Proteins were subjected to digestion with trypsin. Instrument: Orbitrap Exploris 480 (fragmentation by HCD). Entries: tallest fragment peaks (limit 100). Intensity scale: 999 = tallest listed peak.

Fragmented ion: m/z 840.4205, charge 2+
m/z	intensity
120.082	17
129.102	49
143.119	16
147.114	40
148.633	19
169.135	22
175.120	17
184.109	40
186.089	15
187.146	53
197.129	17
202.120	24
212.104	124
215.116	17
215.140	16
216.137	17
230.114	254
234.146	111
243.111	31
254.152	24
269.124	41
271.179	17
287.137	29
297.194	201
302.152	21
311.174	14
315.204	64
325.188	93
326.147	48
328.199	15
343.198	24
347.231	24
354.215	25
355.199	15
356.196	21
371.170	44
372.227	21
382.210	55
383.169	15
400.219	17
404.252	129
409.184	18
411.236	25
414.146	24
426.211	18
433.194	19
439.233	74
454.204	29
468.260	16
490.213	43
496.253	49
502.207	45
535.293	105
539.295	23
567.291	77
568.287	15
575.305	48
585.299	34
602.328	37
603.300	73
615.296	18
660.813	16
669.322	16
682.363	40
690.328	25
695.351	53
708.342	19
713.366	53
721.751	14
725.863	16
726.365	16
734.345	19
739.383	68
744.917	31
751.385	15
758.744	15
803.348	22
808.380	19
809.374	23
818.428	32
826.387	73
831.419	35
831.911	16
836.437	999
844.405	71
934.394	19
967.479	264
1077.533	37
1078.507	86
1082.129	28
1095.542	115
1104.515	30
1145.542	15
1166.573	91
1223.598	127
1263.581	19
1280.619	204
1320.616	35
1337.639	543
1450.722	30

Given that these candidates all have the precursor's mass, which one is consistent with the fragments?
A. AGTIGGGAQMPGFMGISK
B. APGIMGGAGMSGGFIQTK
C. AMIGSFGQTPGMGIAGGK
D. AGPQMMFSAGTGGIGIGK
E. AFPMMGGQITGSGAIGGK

Answer: A
Matched b and y fragment ions: 24 for A, 1 for B, 2 for C, 1 for D and 1 for E.

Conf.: 99%
Explained peaks:
m/z 836.44: y8+
m/z 1337.64: y14+
m/z 967.48: y9+
m/z 230.11: b3+
m/z 1280.62: y13+
m/z 404.25: y4+
m/z 1223.60: y12+
m/z 212.10: b3-H2O+
m/z 1095.54: y10+
m/z 234.15: y2+
m/z 535.29: y5+
m/z 325.19: b4-H2O+
m/z 1166.57: y11+
m/z 1078.51: y10-NH3+
m/z 567.29: b8-H2O+
m/z 439.23: b6-H2O+
m/z 826.39: b10-H2O+
m/z 603.30: y12-H2O++
m/z 844.41: b10+
m/z 739.38: y7+
m/z 315.20: a4+
m/z 382.21: b5-H2O+
m/z 713.37: b9+
m/z 187.15: internal TI-CO
m/z 695.35: b9-H2O+
m/z 129.10: y1-H2O+
m/z 496.25: b7-H2O+
m/z 490.21: internal PGFMG
m/z 682.36: y6+
m/z 147.11: y1+
m/z 1077.53: y10-H2O+
m/z 831.42: precursor-H2O++
m/z 1320.62: y14-NH3+
m/z 585.30: b8+
m/z 818.43: y8-H2O+
m/z 243.11: internal GGGA
m/z 1450.72: y15+
m/z 343.20: b4+
m/z 202.12: a3+
m/z 347.23: y3+
m/z 302.15: internal PGF
m/z 372.23: a5+
m/z 433.19: internal MPGF
m/z 1263.58: y13-NH3+
m/z 197.13: internal TI-H2O
m/z 216.14: y2-H2O+
m/z 120.08: imm(F)
m/z 400.22: b5+
m/z 726.37: y15++ isotope
m/z 669.32: y14++
m/z 660.81: y14-NH3++
m/z 215.14: internal TI
m/z 725.86: y15++
m/z 831.91: precursor-NH3++
m/z 1145.54: b13+
m/z 186.09: internal GGA